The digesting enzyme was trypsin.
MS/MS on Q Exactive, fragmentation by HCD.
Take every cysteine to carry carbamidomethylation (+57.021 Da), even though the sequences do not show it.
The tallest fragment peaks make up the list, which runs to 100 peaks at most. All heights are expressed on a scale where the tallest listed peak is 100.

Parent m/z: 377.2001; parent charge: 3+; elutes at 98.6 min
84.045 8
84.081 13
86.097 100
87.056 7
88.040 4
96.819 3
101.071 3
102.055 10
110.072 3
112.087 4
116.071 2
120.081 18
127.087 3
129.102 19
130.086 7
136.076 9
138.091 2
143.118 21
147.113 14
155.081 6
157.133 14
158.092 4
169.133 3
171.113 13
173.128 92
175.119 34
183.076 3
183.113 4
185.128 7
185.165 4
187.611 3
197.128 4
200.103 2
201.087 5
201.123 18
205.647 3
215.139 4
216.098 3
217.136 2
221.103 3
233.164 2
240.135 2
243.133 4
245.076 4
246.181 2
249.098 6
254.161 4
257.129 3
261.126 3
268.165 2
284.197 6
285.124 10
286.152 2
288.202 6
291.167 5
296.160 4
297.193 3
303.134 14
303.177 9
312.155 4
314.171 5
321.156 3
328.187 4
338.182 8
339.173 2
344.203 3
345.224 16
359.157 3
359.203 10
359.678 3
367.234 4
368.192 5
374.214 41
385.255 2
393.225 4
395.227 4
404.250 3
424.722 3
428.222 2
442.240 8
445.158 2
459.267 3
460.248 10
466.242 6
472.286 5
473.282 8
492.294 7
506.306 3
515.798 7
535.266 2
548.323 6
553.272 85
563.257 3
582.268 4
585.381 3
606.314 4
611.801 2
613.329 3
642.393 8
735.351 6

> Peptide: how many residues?
Residues: 10.

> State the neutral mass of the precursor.
That works out to 1128.578 Da: (m/z − 1.00728) × 3.

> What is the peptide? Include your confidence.
EALVDEVAQR
ID confidence: high
Alternatives: n/a

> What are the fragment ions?
m/z 86.097: imm. L/I
m/z 374.214: y(3)
m/z 175.119: y(1)
m/z 102.055: a(1)
m/z 303.177: y(2)
m/z 84.045: imm. E-18
m/z 473.282: y(4)
m/z 284.197: int. ALV
m/z 314.171: b(3)
m/z 201.087: b(2)
m/z 158.092: y(1)-17
m/z 88.040: imm. D
m/z 296.160: b(3)-18
m/z 112.087: imm. R-17
m/z 395.227: b(4)-18
m/z 328.187: int. LVD
m/z 183.076: b(2)-18
m/z 187.611: y(3)^2
m/z 101.071: imm. Q
m/z 286.152: y(2)-17

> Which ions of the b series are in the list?
b2 and b3.

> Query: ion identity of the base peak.
m/z 86.097 corresponds to imm. L/I, i.e. the immonium ion of leucine or isoleucine.